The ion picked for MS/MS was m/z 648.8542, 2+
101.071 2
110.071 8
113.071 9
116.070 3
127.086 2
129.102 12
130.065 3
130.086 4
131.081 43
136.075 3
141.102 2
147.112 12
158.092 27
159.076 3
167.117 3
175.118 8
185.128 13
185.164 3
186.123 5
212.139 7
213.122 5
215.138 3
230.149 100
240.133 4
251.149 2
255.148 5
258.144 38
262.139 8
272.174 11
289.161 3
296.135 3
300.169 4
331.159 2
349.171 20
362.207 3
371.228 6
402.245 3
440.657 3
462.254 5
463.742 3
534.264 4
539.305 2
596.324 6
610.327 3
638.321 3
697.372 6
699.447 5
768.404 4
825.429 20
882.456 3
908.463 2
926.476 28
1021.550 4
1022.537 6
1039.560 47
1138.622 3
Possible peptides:
- (cam)-TVLTGATGHLNR, 0.70
- something else, 0.30
Precursor neutral mass: 1295.694 Da
Interpreted peaks:
y1 +R 175.12
y2 +N 289.16
y3 +L 402.25
y4 +H 539.31
y5 +G 596.32
y6 +T 697.37
y7 +A 768.40
y8 +G 825.43
y9 +T 926.48
y9++ 463.74
y10 +L 1039.56
y11 +V 1138.62
b1 +(cam)-T 159.08
b2 +V 258.14
b3 +L 371.23
y1-NH3 158.09
y9-H2O 908.46
y10-H2O 1021.55
y10-NH3 1022.54
b2-H2O 240.13
a1 131.08
a2 230.15
internal LT 215.14
internal HL 251.15
internal TGH 296.14
internal TGAT 331.16
imm(H) 110.07

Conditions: Species of origin: Rattus norvegicus. Sample conditions: method: nanoLC-MS/MS, data-dependent acquisition, label-free. Enzymatic digestion was performed using trypsin.